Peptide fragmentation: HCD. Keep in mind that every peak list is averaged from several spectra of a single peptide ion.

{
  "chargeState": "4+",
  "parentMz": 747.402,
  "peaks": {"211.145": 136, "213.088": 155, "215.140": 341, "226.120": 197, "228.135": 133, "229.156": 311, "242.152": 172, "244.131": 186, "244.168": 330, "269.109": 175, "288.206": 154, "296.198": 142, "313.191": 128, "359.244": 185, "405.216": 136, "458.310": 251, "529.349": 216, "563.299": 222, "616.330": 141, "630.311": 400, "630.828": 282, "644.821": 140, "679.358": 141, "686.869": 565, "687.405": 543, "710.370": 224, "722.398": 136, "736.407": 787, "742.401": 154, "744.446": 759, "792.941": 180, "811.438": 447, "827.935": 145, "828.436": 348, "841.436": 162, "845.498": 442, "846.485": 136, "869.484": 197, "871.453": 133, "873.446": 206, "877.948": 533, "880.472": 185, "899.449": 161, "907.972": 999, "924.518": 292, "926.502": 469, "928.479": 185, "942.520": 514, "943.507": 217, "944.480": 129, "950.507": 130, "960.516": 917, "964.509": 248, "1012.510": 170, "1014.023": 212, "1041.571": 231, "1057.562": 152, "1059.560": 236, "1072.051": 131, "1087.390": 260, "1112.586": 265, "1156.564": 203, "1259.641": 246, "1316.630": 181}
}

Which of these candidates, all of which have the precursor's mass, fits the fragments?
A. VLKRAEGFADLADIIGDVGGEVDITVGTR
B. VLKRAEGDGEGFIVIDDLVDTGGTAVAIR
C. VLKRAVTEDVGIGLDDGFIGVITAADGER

(B)

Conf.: near certain
What each peak is: AVA internal at 242.152, y2 at 288.206, y3 at 359.244, y4 at 458.310, y5 at 529.349, b12++ at 630.311, b13++ at 686.869, y7 at 687.405, b14++ at 736.407, y8 at 744.446, b15++ at 792.941, y9-NH3 at 828.436, b16-H2O++ at 841.436, y9 at 845.498, b8 at 869.484, b17-NH3++ at 899.449, b17++ at 907.972, b9 at 926.502, y10-H2O at 942.520, y10-NH3 at 943.507, y10 at 960.516, b18++ at 964.509, b19++ at 1014.023, y11-H2O at 1041.571, y11 at 1059.560, b11 at 1112.586, b12 at 1259.641